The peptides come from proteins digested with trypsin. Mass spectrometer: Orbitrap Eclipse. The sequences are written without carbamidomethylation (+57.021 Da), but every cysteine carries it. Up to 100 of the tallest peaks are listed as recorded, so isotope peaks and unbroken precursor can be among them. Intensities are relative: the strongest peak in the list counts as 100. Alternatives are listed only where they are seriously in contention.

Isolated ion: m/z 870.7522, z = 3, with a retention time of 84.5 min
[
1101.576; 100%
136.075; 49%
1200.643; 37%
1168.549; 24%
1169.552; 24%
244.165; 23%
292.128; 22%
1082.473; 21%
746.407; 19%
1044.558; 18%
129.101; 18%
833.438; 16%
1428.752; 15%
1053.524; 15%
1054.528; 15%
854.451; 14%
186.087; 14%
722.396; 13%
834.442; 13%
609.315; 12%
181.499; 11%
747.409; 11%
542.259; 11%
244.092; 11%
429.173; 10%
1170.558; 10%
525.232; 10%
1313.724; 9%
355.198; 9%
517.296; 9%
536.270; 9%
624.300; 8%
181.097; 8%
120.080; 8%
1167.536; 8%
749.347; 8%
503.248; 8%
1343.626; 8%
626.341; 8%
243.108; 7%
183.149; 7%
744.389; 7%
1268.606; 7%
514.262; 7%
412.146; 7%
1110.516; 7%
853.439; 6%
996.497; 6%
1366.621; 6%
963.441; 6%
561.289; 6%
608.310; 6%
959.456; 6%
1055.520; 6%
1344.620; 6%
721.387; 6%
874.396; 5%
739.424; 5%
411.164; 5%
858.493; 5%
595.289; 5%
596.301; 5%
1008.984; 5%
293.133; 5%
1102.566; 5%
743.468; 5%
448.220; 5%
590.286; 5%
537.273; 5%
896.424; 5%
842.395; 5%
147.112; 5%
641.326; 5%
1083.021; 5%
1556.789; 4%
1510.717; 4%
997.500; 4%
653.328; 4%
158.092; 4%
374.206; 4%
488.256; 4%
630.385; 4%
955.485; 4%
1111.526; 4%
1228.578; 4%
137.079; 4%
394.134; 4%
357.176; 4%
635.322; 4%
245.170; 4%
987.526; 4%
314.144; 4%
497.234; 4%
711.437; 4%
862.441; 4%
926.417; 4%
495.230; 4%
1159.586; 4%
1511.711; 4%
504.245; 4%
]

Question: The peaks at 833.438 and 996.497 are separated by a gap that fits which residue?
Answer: The two peaks differ by 163.059; this matches tyrosine (Y), residue mass 163.063.

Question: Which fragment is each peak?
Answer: y1 +K 147.11, y2 +P 244.17, y4 +YE 536.27, y6 +PI 746.41, y7 +S 833.44, y8 +Y 996.50, y9 +G 1053.52, y10 +D 1168.55, y14 1510.72, b4 448.22, b5 +F 595.29, b11 1228.58, b12 +N[Deamidated] 1343.63, y3-18 355.20, y22-17^2 1268.61, b9-17^2 542.26, b20-18^2 1110.52, a2 129.10, internal GAN[Deamidated] 244.09, internal YGA 292.13, internal PIY 374.21, internal PIYE 503.25, immonium F 120.08, immonium Y 136.08, immonium Y isotope 137.08, y2 isotope 245.17, internal YGA isotope 293.13, y4 isotope 537.27, y6 isotope 747.41, y7 isotope 834.44, y8 isotope 997.50, y9 isotope 1054.53, y10 isotope 1169.55, y10 2nd isotope 1170.56, b12 isotope 1344.62, y14 isotope 1511.71

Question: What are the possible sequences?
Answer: GVYQFVDKYGAN[Deamidated]VDGYSPIYEPK, 0.98

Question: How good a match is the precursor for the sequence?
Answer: The expected m/z is 870.7515, making the error +0.8 ppm.

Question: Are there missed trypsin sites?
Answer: Yes: after K8 (1 in all).